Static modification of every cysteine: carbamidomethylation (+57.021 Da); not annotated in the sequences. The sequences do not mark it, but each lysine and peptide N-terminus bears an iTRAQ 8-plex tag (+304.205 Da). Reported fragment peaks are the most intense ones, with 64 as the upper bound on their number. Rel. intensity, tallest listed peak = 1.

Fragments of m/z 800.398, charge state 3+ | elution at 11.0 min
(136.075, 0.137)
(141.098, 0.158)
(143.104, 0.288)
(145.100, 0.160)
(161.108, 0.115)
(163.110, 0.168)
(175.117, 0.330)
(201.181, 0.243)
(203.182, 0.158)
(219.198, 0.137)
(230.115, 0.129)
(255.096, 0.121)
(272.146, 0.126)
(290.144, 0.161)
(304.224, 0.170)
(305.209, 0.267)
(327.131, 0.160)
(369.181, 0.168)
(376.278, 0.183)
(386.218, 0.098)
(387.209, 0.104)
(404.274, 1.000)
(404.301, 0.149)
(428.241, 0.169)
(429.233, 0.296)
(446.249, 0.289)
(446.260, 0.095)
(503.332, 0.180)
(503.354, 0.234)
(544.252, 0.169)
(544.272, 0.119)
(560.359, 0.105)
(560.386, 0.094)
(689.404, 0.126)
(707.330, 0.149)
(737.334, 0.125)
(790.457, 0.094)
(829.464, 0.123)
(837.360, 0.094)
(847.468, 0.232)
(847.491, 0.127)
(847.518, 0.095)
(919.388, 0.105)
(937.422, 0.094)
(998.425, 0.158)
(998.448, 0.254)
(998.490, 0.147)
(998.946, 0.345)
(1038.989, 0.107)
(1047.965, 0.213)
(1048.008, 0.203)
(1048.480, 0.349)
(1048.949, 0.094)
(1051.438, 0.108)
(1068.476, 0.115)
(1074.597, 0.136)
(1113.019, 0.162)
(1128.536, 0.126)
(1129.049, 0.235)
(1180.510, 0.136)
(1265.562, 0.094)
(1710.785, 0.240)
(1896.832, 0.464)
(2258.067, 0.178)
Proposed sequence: VVGETGLNQENTEYDRDR
Certainty: 99%
Alternative assignments: none
Modified residues: only the fixed ones
Elemental formula: C92[13C]7H159N30[15N]O38
Calculated mass: 2398.1667 Da
Matched intensity: 46%
Bond coverage: 11 of 17
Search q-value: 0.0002
Neutral mass: 2398.172 Da
Order not fixed by the main ion series: L7-N8, Q9-E10, N11-D15
Peak annotations:
136.075 imm(Y)
175.117 y1
290.144 y2
305.209 tag ion
376.278 a1
404.274 b1
428.241 y3-H2O
446.249 y3
503.354 b2
544.252 y4-NH3
560.359 b3
689.404 b4
790.457 b5
829.464 b6-H2O
847.491 b6
998.448 y17++
998.946 y17++ iso1
1051.438 y8-NH3
1068.476 y8
1074.597 b8
1113.019 b17++
1710.785 y14
1896.832 y16

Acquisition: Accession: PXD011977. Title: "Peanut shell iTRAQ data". The analysed material came from Arachis hypogaea. The sample: run type: fraction series; material: shell; extract: high-pH reversed-phase peptide fraction; itraq channels: mixed treatment conditions. The protein sample was treated with trypsin for digestion. Note that the instrument was TripleTOF 5600.